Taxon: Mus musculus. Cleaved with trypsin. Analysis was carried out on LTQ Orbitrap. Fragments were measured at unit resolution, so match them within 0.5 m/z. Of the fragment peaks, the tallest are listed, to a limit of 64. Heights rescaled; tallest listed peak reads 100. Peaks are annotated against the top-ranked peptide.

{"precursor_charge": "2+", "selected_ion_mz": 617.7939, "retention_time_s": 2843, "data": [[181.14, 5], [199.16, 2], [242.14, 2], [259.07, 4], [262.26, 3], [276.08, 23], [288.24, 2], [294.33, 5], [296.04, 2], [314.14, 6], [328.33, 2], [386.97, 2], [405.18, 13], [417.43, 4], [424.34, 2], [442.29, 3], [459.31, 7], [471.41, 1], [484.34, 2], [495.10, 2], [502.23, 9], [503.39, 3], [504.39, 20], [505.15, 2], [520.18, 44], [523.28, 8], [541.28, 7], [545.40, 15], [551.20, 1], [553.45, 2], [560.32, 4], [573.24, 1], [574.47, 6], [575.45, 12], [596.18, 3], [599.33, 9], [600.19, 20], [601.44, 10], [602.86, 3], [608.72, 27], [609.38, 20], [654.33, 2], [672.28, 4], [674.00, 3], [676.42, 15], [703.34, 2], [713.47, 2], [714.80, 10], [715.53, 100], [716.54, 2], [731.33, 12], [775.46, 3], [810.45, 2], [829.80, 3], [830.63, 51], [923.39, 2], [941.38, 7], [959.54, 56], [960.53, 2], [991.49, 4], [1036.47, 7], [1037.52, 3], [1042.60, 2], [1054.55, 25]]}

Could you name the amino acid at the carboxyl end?
Arginine, symbol R.

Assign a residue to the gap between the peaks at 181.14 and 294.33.
Between the peaks lies a gap of 113.19, matching leucine or isoleucine (L/I), for which the residue mass is 113.08.

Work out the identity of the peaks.
181.14 y(1)
259.07 b(2)-17
276.08 b(2)
294.33 y(2)
405.18 b(3)
502.23 b(4)-18
503.39 b(4)-18 isotope
504.39 y(4)
520.18 b(4)
560.32 y(9)^2
599.33 b(5)-18
600.19 b(5)-17
601.44 y(5)-17
608.72 p-18^2
715.53 y(6)
716.54 y(6) isotope
731.33 b(6)
830.63 y(7)
923.39 b(8)-18
941.38 b(8)
959.54 y(8)
960.53 y(8) isotope
1036.47 b(9)-18
1054.55 b(9)

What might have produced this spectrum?
DC[+57.0215]EDPNPLIR[+6.0201]
Conf.: 0.99